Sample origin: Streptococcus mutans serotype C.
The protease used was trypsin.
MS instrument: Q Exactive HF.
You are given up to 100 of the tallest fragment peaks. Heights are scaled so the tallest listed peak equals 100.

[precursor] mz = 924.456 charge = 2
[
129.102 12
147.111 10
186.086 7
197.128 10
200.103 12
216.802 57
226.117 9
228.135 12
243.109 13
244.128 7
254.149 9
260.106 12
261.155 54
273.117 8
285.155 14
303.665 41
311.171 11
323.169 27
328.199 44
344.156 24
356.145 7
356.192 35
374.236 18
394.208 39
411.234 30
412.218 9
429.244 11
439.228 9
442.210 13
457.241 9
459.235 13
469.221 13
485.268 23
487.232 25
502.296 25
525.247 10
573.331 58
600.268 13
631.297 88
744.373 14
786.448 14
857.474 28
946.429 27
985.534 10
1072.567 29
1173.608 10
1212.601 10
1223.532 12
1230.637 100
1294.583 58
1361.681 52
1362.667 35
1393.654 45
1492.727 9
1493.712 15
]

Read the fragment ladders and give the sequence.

Taking the precursor at m/z 924.456 with its charge of 2+, we get a neutral mass of 1846.897 Da.

y series, C-terminal residue first, counted from water plus a proton (19.018):
y1 147.111: +128.093 = K
y2 261.155: +114.044 = N
y3 374.236: +113.081 = L/I
y4 502.296: +128.060 = Q
y5 573.331: +71.035 = A
y7 786.448: +213.117 = a gap that may be G + R, or N + V (this step gives no order)
y8 857.474: +71.026 = A
y9 985.534: +128.060 = Q
y10 1072.567: +87.033 = S
y11 1173.608: +101.041 = T
y12 1230.637: +57.029 = G
y13 1361.681: +131.044 = M
y14 1492.727: +131.046 = M
Last y ion to whole peptide (MH+): 355.18 = a stretch of undetermined residues

Starting from a proton (1.007), the b series reads from the N-terminus:
b? 228.135: +227.128 = a gap that may be A + R, or L/I + N, or Q + V (this step gives no order)
b? 285.155: +57.020 = G
b? 356.192: +71.037 = A
b? 487.232: +131.040 = M

Result: [gap 227.128]GAMMGTSQA[gap 213.117]AQLNK, incomplete where a mass is shown. I and L are not distinguished.

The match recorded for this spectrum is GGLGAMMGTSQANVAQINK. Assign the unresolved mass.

227.128: GGL, 227.127 by calculation
213.117: NV, 213.111 by calculation
The whole peptide comes to 1846.903 Da, against 1846.897 measured.

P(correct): 99%
Assigned peaks: y1-H2O 129.102; y1 147.111; int AN 186.086; int QA 200.103; b3 228.135; y2-NH3 244.128; int GAM 260.106; y2 261.155; b4 285.155; a5 328.199; b5 356.192; y3 374.236; a6 459.235; b6-H2O 469.221; y4-NH3 485.268; b6 487.232; y4 502.296; y5 573.331; b7-H2O 600.268; y7 786.448; y8 857.474; y9 985.534; y10 1072.567; y11 1173.608; y12 1230.637; y13 1361.681; y14 1492.727